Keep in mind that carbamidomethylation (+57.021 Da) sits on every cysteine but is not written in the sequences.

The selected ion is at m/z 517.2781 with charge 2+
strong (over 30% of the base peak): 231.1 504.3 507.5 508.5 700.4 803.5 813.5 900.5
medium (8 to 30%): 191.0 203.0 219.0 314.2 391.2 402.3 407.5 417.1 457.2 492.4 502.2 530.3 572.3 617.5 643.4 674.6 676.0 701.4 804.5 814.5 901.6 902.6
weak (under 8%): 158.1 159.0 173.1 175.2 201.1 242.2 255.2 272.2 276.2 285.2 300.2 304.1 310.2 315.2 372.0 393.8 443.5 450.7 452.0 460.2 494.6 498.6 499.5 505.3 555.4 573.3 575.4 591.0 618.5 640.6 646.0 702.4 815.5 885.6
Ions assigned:
* 175.2 = y1+
* 304.1 = y2+
* 391.2 = y3+
* 504.3 = y4+
* 617.5 = y5+
* 803.5 = y6+
* 402.3 = y6++
* 452.0 = y7++
* 231.1 = b2+
* 417.1 = b3+
* 530.3 = b4+
* 643.4 = b5+
* 158.1 = y1-NH3+
* 885.6 = y7-NH3+
* 203.0 = a2+
* 505.3 = y4+ M+1
* 618.5 = y5+ M+1
* 804.5 = y6+ M+1
Peptide: MVWIISER [0.99]
Modifications: none
Chemical formula: C47H76N12O12S
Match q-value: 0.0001
Protein: Uncharacterized protein (Tb11.02.3670, Q385I0)
Location: 522-529
Order not fixed by the main ion series: none

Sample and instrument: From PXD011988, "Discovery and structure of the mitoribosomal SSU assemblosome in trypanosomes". The analysed material came from Trypanosoma brucei brucei TREU927. Sample conditions: strain: TREU927; material: affinity-purified mitoribosomal small subunit assembly intermediate. Digestion protease: trypsin. The measurements were made on LTQ Orbitrap Elite. Fragment m/z values are accurate only to about 0.5.